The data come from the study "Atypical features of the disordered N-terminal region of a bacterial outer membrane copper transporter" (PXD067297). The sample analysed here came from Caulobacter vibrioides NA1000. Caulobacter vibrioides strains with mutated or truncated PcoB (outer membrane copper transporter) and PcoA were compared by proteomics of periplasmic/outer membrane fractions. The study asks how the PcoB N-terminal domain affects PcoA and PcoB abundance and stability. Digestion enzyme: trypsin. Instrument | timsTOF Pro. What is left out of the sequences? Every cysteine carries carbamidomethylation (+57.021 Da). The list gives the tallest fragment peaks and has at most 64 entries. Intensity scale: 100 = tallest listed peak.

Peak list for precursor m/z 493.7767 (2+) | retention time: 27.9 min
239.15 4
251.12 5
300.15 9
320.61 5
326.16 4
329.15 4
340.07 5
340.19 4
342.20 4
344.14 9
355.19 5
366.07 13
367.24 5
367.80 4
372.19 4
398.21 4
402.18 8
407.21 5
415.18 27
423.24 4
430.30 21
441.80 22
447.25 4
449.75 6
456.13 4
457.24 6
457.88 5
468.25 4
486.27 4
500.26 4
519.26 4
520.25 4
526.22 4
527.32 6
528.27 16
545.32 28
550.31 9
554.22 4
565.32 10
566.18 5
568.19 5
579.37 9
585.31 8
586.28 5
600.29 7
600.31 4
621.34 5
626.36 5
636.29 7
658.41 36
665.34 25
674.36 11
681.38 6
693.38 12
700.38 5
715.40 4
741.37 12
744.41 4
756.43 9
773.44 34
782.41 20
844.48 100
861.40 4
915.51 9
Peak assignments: [(430.30, "y4"), (545.32, "y5"), (658.41, "y6"), (773.44, "y7"), (844.48, "y8"), (915.51, "y9"), (329.15, "b4"), (741.37, "b8"), (527.32, "y5-H2O"), (449.75, "y9-NH3^2"), (344.14, "internal-DID"), (415.18, "internal-ADID")]
Interpretation: AAADIDLAVK
Chance of being right: 99%
Also possible: none close
Mods: none; Precursor error: -5.6 ppm; Matched intensity: 45%; From protein: S-layer protein (rsaA, P35828); Neutral mass: 985.539 Da; Cleavage: one end was not made by the enzyme; Order not fixed by the main ion series: L7-A8, V9-K10